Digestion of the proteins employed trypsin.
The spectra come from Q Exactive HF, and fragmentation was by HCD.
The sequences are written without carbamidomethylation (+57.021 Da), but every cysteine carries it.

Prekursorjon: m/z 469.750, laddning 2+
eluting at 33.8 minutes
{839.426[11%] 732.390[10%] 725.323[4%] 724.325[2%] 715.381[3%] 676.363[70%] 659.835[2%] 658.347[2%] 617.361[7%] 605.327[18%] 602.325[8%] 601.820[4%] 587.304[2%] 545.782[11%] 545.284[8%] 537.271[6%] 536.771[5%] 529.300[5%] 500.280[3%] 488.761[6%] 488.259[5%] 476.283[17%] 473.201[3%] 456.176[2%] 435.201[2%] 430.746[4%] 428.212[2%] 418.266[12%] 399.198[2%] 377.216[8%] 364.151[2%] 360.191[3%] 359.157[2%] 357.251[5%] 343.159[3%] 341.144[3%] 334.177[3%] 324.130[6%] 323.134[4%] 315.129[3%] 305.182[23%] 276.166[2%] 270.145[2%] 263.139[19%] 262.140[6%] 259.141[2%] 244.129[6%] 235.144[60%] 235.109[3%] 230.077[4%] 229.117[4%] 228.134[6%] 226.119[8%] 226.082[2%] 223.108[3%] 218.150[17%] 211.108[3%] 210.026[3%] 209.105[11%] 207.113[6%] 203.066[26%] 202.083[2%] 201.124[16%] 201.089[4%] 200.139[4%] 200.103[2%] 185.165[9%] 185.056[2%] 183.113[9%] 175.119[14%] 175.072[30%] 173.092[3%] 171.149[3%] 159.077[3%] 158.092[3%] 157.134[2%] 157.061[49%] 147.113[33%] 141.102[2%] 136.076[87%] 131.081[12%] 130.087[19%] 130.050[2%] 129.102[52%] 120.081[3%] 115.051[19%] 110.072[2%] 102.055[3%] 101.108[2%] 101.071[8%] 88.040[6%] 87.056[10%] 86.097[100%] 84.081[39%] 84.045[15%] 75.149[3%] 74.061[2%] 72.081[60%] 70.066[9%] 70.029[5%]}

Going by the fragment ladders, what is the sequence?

Converting the precursor at m/z 469.750 (2+) to neutral mass gives 937.485 Da.

The y series is read from the C-terminus and starts from water plus a proton (19.018):
y1 175.119: +156.101 = R
y2 276.166: +101.047 = T
y3 377.216: +101.050 = T
y4 476.283: +99.067 = V
y5 605.327: +129.044 = E
y6 676.363: +71.036 = A
y7 839.426: +163.063 = Y
Whole peptide (MH+) minus the last y ion: 99.07 = V

b ions in order from the N-terminus, measured from a proton (1.007):
b2 263.139: +262.132 = a gap (could be V + Y, in either order)
b3 334.177: +71.038 = A

Peptide match VYAEVTTR; calc. mass 937.487 Da.

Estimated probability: 99%
Marked peaks:
m/z 175.119: y_1
m/z 276.166: y_2
m/z 377.216: y_3
m/z 476.283: y_4
m/z 605.327: y_5
m/z 676.363: y_6
m/z 839.426: y_7
m/z 263.139: b_2
m/z 334.177: b_3
m/z 158.092: y_1-NH3
m/z 259.141: y_2-NH3
m/z 360.191: y_3-NH3
m/z 658.347: y_6-H2O
m/z 235.144: a_2
m/z 364.151: int. YAE
m/z 72.081: imm. V
m/z 74.061: imm. T
m/z 84.045: imm. E-H2O
m/z 102.055: imm. E
m/z 136.076: imm. Y
Probably mixed in: SDLNDKDAQLSAK, charge 3, m/z 468.90; its peaks: y_1 147.113, b_2 203.066, y_2 218.150, y_3 305.182, y_4 418.266, y_6 617.361, y_7 732.390